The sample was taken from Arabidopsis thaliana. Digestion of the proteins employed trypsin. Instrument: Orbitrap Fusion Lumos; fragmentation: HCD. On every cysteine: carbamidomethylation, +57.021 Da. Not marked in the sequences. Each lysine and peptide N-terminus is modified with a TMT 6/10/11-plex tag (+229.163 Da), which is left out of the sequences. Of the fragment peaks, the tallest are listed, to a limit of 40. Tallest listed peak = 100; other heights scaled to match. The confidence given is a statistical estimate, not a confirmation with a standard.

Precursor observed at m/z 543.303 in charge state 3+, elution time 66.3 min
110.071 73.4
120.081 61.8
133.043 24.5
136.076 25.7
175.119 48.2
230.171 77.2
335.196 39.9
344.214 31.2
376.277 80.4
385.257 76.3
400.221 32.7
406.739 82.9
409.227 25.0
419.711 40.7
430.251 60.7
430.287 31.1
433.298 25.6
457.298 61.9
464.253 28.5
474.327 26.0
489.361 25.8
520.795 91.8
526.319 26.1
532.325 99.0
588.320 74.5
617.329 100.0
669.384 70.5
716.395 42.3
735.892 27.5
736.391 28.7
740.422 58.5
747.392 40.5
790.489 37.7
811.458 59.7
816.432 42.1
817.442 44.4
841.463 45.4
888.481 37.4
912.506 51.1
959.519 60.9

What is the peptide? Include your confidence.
{"NLCVTAAHFPIR": "confident"}

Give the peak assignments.
110.071 (imm(H)), 120.081 (imm(F)), 133.043 (imm(C(cam))), 175.119 (y1), 230.171 (intact tag), 335.196 (y5^2), 344.214 (b1), 385.257 (y3), 457.298 (b2), 532.325 (y4), 617.329 (b3), 669.384 (y5), 716.395 (b4), 740.422 (y6), 811.458 (y7), 817.442 (b5), 888.481 (b6), 912.506 (y8), 959.519 (b7)

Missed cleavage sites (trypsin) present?
No.

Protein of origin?
AAA+ ATPase domain-containing protein (At4g02480, A0A178UYB6), residues 1174 to 1185; the same sequence is also encoded elsewhere (other genes: 3).